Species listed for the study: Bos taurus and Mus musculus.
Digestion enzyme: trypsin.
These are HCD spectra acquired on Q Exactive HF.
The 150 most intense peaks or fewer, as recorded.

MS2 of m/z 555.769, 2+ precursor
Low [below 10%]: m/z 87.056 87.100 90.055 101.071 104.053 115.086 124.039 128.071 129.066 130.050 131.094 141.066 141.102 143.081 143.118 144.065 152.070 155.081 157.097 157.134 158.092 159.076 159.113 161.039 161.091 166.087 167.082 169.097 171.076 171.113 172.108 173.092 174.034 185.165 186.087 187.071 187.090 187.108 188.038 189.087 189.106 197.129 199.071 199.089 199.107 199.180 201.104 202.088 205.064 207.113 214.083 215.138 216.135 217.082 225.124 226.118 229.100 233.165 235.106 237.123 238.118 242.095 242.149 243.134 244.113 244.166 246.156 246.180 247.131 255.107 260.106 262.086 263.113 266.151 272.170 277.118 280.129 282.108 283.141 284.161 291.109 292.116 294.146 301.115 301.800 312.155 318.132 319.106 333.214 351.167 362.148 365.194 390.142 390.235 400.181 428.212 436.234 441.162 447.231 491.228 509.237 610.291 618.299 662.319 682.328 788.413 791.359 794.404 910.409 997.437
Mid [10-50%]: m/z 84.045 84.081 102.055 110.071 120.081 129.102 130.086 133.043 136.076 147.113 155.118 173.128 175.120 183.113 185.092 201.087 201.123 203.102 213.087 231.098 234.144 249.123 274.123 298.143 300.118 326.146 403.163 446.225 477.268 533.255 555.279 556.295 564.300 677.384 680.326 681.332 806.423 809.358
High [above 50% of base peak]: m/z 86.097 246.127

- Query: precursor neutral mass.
  It is 1109.523 Da, since (m/z − 1.00728) × 2 gives that value.

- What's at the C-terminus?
  Lysine, i.e. K.

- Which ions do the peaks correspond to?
  Imm-E-H2O = 84.045 | Imm-K-NH3 = 84.081 | Imm-L/I = 86.097 | Imm-L/I M+1 = 87.100 | Imm-E = 102.055 | Imm-F = 120.081 | y1-H2O = 129.102 | y1-NH3 = 130.086 | y1 = 147.113 | a2 = 173.128 | b2-H2O = 183.113 | b2 = 201.123 | y2-H2O = 216.135 | y2 = 234.144 | int(SPD-H2O) = 282.108 | b3-H2O = 284.161 | int(SPD) = 300.118 | y4-H2O = 428.212 | y4 = 446.225 | y4 M+1 = 447.231 | y5 = 533.255 | y6-H2O = 662.319 | y6 = 680.326 | y6 M+1 = 681.332 | y7-H2O = 791.359 | y7 = 809.358 | y8 = 910.409 | y9 = 997.437

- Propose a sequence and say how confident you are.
  LSTEFSPDSK
Chance of being right: 0.99

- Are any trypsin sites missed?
  None were missed.

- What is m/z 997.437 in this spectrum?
  Ion y9 is the peak at m/z 997.437: the last 9 residues (STEFSPDSK), charge 1+.